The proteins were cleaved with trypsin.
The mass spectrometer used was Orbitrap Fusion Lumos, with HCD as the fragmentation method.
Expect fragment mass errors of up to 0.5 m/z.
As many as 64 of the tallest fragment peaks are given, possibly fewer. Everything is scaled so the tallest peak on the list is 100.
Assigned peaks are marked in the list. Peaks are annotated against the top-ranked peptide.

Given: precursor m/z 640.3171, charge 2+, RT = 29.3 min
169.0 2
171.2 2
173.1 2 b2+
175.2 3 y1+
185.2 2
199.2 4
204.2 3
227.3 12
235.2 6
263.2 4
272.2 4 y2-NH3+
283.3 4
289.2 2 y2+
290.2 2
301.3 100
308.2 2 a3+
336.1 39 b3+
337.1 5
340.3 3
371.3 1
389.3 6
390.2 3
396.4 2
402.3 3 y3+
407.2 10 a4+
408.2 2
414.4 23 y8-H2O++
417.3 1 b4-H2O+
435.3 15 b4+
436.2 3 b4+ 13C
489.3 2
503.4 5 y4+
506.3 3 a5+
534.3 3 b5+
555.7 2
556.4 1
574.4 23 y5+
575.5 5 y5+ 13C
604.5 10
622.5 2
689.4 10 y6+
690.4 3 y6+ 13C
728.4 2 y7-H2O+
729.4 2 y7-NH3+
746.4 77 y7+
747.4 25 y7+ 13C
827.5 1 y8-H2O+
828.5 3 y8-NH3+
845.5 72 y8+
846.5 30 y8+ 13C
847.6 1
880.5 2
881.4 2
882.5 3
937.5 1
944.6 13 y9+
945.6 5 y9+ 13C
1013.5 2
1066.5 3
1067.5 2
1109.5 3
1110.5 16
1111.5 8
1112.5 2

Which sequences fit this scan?
1. GDYVVGDATLNR | 99%

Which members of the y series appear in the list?
y1, y2, y3, y4, y5, y6, y7, y8 and y9.

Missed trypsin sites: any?
Count: 0.

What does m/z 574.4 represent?
Peak m/z 574.4 -> y5+: the last 5 residues (ATLNR), charge 1+.